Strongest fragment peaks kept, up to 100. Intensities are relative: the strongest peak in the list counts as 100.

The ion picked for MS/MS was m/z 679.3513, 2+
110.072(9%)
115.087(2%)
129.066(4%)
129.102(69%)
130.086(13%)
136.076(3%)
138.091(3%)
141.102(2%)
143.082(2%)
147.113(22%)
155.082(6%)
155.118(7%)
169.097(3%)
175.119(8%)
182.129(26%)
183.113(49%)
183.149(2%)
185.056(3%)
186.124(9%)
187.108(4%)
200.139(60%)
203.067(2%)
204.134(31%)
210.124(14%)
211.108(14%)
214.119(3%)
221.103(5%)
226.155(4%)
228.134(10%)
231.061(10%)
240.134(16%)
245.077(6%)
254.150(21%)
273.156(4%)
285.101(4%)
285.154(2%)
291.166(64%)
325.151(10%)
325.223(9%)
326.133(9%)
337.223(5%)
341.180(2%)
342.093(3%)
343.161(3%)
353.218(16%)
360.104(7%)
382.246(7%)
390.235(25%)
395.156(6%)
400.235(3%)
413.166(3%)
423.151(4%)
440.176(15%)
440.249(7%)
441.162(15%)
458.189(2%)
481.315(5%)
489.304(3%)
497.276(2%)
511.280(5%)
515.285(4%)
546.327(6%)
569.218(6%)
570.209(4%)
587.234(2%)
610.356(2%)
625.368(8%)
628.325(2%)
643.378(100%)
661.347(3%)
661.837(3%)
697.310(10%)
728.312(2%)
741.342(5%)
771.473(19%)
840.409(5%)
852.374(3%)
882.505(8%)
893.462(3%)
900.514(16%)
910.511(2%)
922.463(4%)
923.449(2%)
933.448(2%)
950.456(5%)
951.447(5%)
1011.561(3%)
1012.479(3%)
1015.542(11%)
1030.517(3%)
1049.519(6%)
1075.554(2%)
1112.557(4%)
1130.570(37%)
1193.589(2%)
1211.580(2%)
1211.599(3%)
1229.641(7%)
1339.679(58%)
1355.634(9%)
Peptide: QVDDEKPGVVSGK 99%
Mods: none
Elemental formula: C57H96N16O22
Calculated mass: 1356.6885 Da
Precursor error: -0.3 ppm
Explained intensity: 70%
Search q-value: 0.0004
Precursor neutral mass: 1356.688 Da
Stretches of unproven order: none
Fragment assignments:
y(1) +K: 147.113
y(2) +G: 204.134
y(3) +S: 291.166
y(4) +V: 390.235
y(5) +V: 489.304
y(6) +G: 546.327
y(7) +P: 643.378
y(8) +K: 771.473
y(9) +E: 900.514
y(10) +D: 1015.542
y(11) +D: 1130.570
y(12) +V: 1229.641
b(2) +QV: 228.134
b(3) +D: 343.161
b(4) +D: 458.189
b(5) +E: 587.234
b(12): 1211.599
y(1)-H2O: 129.102
y(1)-NH3: 130.086
y(2)-H2O: 186.124
y(2)-NH3: 187.108
y(3)-H2O: 273.156
y(7)-H2O: 625.368
y(9)-H2O: 882.505
y(11)-H2O: 1112.557
b(2)-H2O: 210.124
b(2)-NH3: 211.108
b(3)-H2O: 325.151
b(3)-NH3: 326.133
b(4)-H2O: 440.176
b(4)-NH3: 441.162
b(5)-H2O: 569.218
b(5)-NH3: 570.209
b(6)-H2O: 697.310
b(8)-NH3: 852.374
b(9)-H2O: 950.456
b(9)-NH3: 951.447
b(10)-H2O: 1049.519
b(12)-H2O: 1193.589
a(2): 200.139
int(PG): 155.082
int(DD-CO): 203.067
int(KP): 226.155
int(DD): 231.061
int(DE): 245.077
int(PGV): 254.150
int(DDE-H2O): 342.093
int(PGVV): 353.218
int(DDE): 360.104
int(KPGV): 382.246
int(PGVVS): 440.249

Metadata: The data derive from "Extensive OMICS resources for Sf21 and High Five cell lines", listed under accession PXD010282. The study's record names Spodoptera frugiperda and Trichoplusia ni. The sample: strain: Sf21; material: cells; extract: tryptic peptides, high pH reversed-phase prefractionated; method: MaxQuant Andromeda peak list, HCD FTMS. Digestion enzyme: trypsin. Fragment peaks have been charge-reduced to 1+ wherever their charge could be determined.